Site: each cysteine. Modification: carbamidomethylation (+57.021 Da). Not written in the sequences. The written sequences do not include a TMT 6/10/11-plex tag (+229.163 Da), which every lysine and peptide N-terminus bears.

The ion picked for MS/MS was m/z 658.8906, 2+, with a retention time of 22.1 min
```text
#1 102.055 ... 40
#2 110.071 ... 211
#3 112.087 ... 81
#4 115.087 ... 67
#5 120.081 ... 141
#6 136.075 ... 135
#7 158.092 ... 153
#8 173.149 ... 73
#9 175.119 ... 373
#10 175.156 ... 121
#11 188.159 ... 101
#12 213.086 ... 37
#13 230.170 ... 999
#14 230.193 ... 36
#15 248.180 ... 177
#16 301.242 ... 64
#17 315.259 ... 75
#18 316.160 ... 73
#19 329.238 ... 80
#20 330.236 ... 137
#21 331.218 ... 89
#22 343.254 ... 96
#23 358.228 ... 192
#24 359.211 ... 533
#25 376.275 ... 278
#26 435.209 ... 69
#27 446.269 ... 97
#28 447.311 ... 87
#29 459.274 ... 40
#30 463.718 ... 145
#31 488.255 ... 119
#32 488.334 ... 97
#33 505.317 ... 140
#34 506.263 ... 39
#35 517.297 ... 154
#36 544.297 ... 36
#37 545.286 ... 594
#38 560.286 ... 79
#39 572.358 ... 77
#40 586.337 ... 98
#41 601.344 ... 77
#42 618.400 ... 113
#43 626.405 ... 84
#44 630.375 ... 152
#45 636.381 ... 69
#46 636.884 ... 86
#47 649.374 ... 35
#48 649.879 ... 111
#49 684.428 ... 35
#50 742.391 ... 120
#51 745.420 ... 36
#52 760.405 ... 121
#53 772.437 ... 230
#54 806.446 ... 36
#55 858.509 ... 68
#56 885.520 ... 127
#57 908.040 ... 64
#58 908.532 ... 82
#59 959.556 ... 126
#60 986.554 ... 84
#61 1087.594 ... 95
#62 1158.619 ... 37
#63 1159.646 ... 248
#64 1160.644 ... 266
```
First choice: QTIAELVGTR
Confidence: near certain
Other candidates: none in contention
Mods: only the fixed ones
Calculated mass: 1315.7663 Da
Precursor mass error: +0.3 ppm
Intensity explained: 33%
Protein: Flagellar motor switch protein FliN-like C-terminal domain-containing protein (D0Y83_14860, A0A3T1CL20)
Location: 199-208
Species: Qipengyuania flava
Residues whose order the peaks leave open: A4-E5, V7-T9
Fragment assignments: imm(E) at 102.055; imm(R-NH3) at 112.087; y1-NH3 at 158.092; y1 at 175.119; tag ion at 230.170; y3-NH3 at 316.160; a1 at 330.236; b1 at 358.228; b2 at 459.274; b3 at 572.358; precursor-H2O^2 at 649.879; y7 at 745.420; b5 at 772.437; y8 at 858.509; b6 at 885.520; y9 at 959.556

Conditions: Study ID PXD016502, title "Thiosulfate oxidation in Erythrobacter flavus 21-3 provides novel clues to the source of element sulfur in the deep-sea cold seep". Organism: Qipengyuania flava. The study asks how the cold-seep bacterium Erythrobacter flavus 21-3, which lacks the Sox complex, oxidises thiosulfate and makes zero-valent sulfur. TMT proteomics compared cells grown in 2216E medium with or without 40 mM thiosulfate, harvested at 18 h and 36 h, in three biological replicates. Candidate genes were then tested with knockout mutants. Sample details: strain: 21-3; genome: CP032228; material: cells; genotype: wild type; medium: 2216E marine broth in artificial seawater. The proteins had been digested by trypsin. Tandem mass spectra were obtained on Q Exactive Plus by means of HCD fragmentation.